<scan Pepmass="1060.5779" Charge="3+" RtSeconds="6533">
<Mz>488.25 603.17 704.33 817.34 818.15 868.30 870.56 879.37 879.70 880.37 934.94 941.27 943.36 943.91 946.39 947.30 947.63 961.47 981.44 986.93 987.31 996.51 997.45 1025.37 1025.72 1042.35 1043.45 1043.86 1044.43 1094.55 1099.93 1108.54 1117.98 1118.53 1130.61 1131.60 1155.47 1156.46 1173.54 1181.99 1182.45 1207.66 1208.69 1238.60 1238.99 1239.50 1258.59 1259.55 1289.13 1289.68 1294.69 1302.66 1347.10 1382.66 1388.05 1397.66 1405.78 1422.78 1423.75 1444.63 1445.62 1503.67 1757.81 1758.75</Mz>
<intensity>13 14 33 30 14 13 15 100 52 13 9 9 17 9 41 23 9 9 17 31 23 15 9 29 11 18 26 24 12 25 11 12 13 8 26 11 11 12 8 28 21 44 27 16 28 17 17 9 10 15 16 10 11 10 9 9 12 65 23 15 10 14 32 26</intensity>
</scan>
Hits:
- KLGVDLQNLLISQPDTGEQALEITDTLVR	high
PTMs: none
Chemical formula: C138H235N37O48
Calculated mass: 3178.7085 Da
Error: +1.1 ppm
Explained intensity: 70%
Bonds covered: 15 of 28
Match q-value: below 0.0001
Neutral mass: 3178.712 Da
Annotated peaks: 488.25 y4; 603.17 y5; 704.33 y6; 817.34 y7; 946.39 y8; 1130.61 y10; 1258.59 y11; 1444.63 y13; 1757.81 y16; 879.37 y16++; 943.36 y17++; 986.93 y18++; 1043.45 y19++; 1099.93 y20++; 1156.46 y21++; 981.44 b9; 1094.55 b10; 1207.66 b11; 1294.69 b12; 1422.78 b13; 961.47 b18++; 1025.37 b19++; 1181.99 b22++; 1238.60 b23++; 1289.68 b24++; 1347.10 b25++; 1397.66 b26++; 870.56 y16-H2O++; 1382.66 y25-H2O++; 1405.78 b13-NH3; 1108.54 b21-H2O++; 868.30 b16++ or b8; 947.30 y8 iso1; 1131.60 y10 iso1; 1208.69 b11 iso1; 1259.55 y11 iso1; 1423.75 b13 iso1; 1445.62 y13 iso1; 1758.75 y16 iso1

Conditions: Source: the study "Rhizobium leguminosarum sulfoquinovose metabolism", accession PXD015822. The biological source of the sample is Rhizobium cf. leguminosarum. Digested with trypsin. The peptide ions were fragmented by CID; the mass spectrometer was LTQ Orbitrap Elite. Fragments were measured at unit resolution, so match them within 0.5 m/z.